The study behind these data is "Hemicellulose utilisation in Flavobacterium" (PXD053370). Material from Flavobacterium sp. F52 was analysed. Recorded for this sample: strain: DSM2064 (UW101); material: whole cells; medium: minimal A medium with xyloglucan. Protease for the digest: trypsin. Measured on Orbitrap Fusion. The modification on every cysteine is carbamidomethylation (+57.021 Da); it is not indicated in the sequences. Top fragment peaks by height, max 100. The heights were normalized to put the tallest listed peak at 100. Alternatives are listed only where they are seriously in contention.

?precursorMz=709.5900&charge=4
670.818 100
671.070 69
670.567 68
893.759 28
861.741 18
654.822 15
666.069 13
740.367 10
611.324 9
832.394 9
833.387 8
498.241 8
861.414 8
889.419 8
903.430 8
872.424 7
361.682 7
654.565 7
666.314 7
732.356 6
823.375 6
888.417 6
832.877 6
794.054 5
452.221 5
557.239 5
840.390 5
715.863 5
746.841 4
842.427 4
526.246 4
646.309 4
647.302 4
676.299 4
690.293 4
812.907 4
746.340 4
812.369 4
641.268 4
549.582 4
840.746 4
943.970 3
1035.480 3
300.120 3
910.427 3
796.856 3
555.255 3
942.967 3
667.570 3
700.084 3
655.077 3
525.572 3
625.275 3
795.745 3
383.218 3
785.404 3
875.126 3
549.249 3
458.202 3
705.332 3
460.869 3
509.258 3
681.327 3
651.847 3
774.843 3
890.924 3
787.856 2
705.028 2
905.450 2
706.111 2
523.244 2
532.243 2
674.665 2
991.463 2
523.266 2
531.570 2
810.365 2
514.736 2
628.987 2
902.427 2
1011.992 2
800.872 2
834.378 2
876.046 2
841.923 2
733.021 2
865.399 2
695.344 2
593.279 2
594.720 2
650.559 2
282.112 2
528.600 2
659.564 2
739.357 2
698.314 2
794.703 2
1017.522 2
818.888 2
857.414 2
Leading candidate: GVPSDWATHM[+15.9949]IGHELTALYEIDHAR (prob. 99%)
Mods: oxidation on M10 | Molecular formula: C125H187N35O39S | Precursor error: -4.8 ppm | Matched intensity: 59% | Bond coverage: 15 of 24 | Residues the ladder does not order: G1-V2, W6-T8, M10-I11, E14-A17, H23-R25
Fragment ions:
361.68: y6-H2O^2
383.22: y3
452.22: y7^2
498.24: y4
523.27: y13^3
611.32: y5
628.99: y16^3
646.31: y22^4
670.57: y23^4
670.82: y23^4+i
671.07: y23^4+2i
674.67: y17^3
705.33: p-NH3^4
715.86: y12^2
740.37: y6
794.05: y20^3
812.91: y14^2
832.39: y21^3
861.41: y22^3
861.74: y22^3+i
893.76: y23^3
903.43: y7
910.43: b17^2
942.97: y16^2